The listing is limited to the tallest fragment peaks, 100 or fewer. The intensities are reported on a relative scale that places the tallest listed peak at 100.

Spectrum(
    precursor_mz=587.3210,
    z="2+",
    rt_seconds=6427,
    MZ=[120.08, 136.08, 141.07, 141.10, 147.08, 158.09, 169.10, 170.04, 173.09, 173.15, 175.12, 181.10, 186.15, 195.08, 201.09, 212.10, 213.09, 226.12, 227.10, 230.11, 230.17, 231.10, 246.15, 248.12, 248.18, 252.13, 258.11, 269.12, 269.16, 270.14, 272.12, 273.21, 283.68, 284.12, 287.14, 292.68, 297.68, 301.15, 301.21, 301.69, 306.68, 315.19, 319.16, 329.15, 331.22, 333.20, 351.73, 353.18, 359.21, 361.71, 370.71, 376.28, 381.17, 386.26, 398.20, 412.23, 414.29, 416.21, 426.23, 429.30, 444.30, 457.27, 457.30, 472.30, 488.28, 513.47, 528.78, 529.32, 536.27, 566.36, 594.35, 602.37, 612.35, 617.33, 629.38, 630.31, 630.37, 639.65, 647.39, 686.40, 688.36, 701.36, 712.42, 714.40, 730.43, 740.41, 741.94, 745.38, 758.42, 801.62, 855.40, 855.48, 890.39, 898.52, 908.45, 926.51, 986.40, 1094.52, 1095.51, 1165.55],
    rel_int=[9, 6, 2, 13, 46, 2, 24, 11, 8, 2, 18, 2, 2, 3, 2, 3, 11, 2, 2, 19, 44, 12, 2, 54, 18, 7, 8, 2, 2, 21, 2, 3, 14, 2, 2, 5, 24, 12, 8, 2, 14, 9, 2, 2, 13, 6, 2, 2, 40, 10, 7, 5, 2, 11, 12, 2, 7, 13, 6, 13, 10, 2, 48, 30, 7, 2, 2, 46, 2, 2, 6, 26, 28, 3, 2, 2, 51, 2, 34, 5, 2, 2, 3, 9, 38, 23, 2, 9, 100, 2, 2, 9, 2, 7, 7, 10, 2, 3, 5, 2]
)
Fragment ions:
internal-PA-CO	141.10
y1	147.08
internal-PA	169.10
internal-AT	173.09
internal-QP	226.12
y2-H2O	230.11
whole tag	230.17
y2-NH3	231.10
y2	248.12
internal-PAT-H2O	252.13
internal-GTQ-H2O	269.12
internal-PAT	270.14
internal-GTQ	287.14
y3-H2O	301.15
y3	319.16
a1	331.22
b1	359.21
y4-H2O	398.20
y4	416.21
a2	444.30
b2	472.30
b3	529.32
a4	602.37
b4-H2O	612.35
b4	630.37
a5	730.43
b5-H2O	740.41
b5	758.42
b6	855.48
a7	898.52
b7	926.51
Leading candidate: [+229.1629]-ELGTQPATQ
ID confidence: very high
Elemental formula: C47[13C]4H85N12[15N]O18
Theoretical neutral mass: 1172.6240 Da
Error: +2.9 ppm
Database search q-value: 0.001
Protein's organism: Homo sapiens
Observed mass: 1172.627 Da
Termini: one end was not made by the enzyme

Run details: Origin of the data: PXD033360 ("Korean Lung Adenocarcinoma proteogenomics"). Species: Homo sapiens. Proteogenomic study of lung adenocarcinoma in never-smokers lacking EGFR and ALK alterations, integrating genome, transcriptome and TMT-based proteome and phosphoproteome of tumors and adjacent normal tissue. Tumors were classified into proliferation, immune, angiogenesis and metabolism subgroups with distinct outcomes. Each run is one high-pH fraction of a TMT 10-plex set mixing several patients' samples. Sample details: material: lung tissue; clinical group: never-smoker lung adenocarcinoma without EGFR or ALK alteration; extract: tryptic peptides, high-pH reversed-phase fraction, global proteome; fraction: 20. Digest: trypsin. Instrument: Q Exactive; fragmentation: HCD.